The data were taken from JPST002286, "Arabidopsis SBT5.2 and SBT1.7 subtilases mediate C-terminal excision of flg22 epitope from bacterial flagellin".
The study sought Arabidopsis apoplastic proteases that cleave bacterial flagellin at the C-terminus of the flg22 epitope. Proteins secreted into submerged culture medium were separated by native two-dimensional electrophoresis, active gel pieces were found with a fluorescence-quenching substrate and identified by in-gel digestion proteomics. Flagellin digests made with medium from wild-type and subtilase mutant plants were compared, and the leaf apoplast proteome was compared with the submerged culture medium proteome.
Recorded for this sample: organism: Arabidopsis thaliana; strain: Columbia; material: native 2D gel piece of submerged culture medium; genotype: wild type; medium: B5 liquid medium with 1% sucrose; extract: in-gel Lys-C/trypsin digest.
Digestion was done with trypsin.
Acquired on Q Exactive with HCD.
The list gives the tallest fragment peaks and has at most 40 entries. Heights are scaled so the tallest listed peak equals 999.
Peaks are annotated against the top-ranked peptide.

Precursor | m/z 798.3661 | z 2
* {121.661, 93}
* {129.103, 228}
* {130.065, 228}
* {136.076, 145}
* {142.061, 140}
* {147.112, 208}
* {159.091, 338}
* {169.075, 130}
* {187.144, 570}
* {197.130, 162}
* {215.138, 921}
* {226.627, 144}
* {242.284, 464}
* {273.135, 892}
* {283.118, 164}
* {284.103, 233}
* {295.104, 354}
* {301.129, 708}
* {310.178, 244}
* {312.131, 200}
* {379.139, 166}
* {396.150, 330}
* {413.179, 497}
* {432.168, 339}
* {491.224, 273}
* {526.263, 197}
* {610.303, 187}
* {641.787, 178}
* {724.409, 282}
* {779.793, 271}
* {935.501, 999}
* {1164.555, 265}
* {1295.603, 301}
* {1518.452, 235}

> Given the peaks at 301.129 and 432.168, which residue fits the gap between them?
The gap comes to 131.039. The residue that fits is methionine (M), residue mass 131.040.

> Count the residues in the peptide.
Length: 13 residues.

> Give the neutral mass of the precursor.
A neutral mass of 1594.718 Da follows from (m/z − 1.00728) × 2.

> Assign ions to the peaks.
m/z 147.112: y1+ +K
m/z 310.178: y2+ +Y
m/z 724.409: y6+
m/z 935.501: y8+ +PN
m/z 1164.555: y10+ +ND
m/z 1295.603: y11+ +M
m/z 301.129: b2+ +NW
m/z 432.168: b3+ +M
m/z 129.103: y1-H2O+
m/z 283.118: b2-H2O+
m/z 284.103: b2-NH3+
m/z 273.135: a2+
m/z 136.076: immonium Y
m/z 159.091: immonium W

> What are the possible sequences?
{"NWMNDPNGPLFYK": 0.99}

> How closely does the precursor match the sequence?
The m/z calculates to 798.3692, so the error is -3.9 ppm.

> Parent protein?
Acid beta-fructofuranosidase 3, vacuolar (BFRUCT3, Q43348, Arabidopsis thaliana), residues 116 to 128 (other genes whose proteins hold it: 10).

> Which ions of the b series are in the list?
b2 and b3.

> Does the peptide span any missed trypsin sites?
The peptide contains none.